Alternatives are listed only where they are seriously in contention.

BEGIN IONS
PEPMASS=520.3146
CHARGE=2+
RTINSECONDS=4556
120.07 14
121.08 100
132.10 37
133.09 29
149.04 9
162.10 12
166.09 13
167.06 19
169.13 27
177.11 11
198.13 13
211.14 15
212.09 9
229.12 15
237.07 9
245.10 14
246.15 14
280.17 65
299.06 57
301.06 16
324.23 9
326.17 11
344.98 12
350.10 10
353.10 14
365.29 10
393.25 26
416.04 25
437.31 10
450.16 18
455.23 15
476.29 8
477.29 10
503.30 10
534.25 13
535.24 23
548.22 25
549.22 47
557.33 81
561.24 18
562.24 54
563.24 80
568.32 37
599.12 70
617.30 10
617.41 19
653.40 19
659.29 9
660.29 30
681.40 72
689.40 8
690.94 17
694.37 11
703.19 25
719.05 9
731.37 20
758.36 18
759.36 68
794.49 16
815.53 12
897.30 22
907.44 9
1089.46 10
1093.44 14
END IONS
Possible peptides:
1. LPM[Oxidation]PLLINL 0.90
PTMs: oxidation on M3
Theoretical neutral mass: 1038.6147 Da
Share of listed intensity explained: 17%
Protein: UDP-N-acetylglucosamine--dolichyl-phosphate N-acetylglucosaminephosphotransferase (DPAGT1, Q9H3H5)
Location: 7-15
Organism: Homo sapiens
Neutral mass: 1038.615 Da
Peak assignments: {"132.10": "y1", "211.14": "b2", "229.12": "y2-NH3", "246.15": "y2", "455.23": "b4", "568.32": "b5", "617.41": "b6-CH4SO", "653.40": "a6", "681.40": "b6", "794.49": "b7"}

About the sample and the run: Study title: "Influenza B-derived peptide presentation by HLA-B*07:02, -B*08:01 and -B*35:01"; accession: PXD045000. The sample was sourced from Homo sapiens. The sample: strain: C1R.B*35:01; material: B-lymphoblastoid cells; genotype: transfected with HLA-B*35:01; treatment: uninfected; extract: HLA class I peptides immunopurified with W6/32 antibody; fraction: pool 8. No protease step here; the peptides were measured undigested. Which instrument? Q Exactive.